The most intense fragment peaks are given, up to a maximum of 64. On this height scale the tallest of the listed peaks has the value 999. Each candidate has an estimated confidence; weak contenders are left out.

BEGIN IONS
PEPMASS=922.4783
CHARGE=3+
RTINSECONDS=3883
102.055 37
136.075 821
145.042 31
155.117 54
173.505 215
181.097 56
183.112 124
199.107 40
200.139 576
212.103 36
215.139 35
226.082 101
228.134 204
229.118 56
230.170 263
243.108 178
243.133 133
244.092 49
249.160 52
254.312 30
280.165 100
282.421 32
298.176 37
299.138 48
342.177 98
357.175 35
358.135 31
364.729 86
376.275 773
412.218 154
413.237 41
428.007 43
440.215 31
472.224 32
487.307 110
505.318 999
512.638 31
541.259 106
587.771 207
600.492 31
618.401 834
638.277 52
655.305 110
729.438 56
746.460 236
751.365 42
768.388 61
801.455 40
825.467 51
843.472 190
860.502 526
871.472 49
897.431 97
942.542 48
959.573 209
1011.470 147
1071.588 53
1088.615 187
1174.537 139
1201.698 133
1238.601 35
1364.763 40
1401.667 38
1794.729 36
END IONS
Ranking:
1. NIPTVNENLENYYLEVNQLEK[TMT6plex]: 98%
PTMs: a TMT 6/10/11-plex tag on K21; Formula: C120[13C]4H194N29[15N]O41; Monoisotopic mass: 2764.4122 Da; Explained intensity: 83%; Bond coverage: 12 of 20; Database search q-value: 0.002; From protein: Lumican (LUM, P51884); Location: 268-288; Protein's organism: Homo sapiens; Observed mass: 2764.413 Da; Order not fixed by the main ion series: N1-I2, P3-E7, N8-N11
Peak labels: 505.318 = y2 | 618.401 = y3 | 136.075 = imm Y | 376.275 = y1 | 200.139 = a2 | 860.502 = y5 | 230.170 = tag ion | 746.460 = y4 | 959.573 = y6 | 228.134 = b2 | 843.472 = y5-NH3 | 1088.615 = y7 | 243.108 = internal NQ | 412.218 = internal PTVN | 1201.698 = y8 | 243.133 = internal LE | 655.305 = internal PTVNEN | 487.307 = y2-H2O | 541.259 = internal PTVNE | 226.082 = internal NE-H2O | 280.165 = internal PTV-H2O | 342.177 = internal VNQ | 364.729 = y4-H2O++ | 768.388 = b7 | 729.438 = y4-NH3 | 229.118 = internal EV | 181.097 = internal PT-H2O | 1071.588 = y7-NH3 | 244.092 = internal NE | 942.542 = y6-NH3 | 751.365 = b7-NH3 | 1364.763 = y9 | 199.107 = internal PT | 1401.667 = b12 | 298.176 = internal PTV | 102.055 = imm E | 215.139 = internal LE-CO | 357.175 = internal ENL | 1238.601 = b11 | 358.135 = internal NEN | 440.215 = internal YYL

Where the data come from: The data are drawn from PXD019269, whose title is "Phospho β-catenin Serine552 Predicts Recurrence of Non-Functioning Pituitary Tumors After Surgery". Biological source: Homo sapiens. Phosphoproteomic comparison of non-functioning pituitary neuroendocrine tumours grouped as non-invasive/non-recurrent, invasive and recurrent, aiming to find phosphorylation markers of recurrence after surgery. Tumour lysates were pooled per subgroup, TMT 4-plex labelled, combined, fractionated into 12 fractions and each fraction run in duplicate. Experimental condition: material: pituitary tumour tissue; clinical group: non-functioning pituitary tumour; extract: TiO2 phosphopeptide enrichment; tmt channels: non-invasive/non-recurrent (126), invasive (127, 129), recurrent (130); fraction: bRPLC fraction 10. Proteolysis was carried out with trypsin. Fragmentation by HCD; spectra measured on LTQ Orbitrap.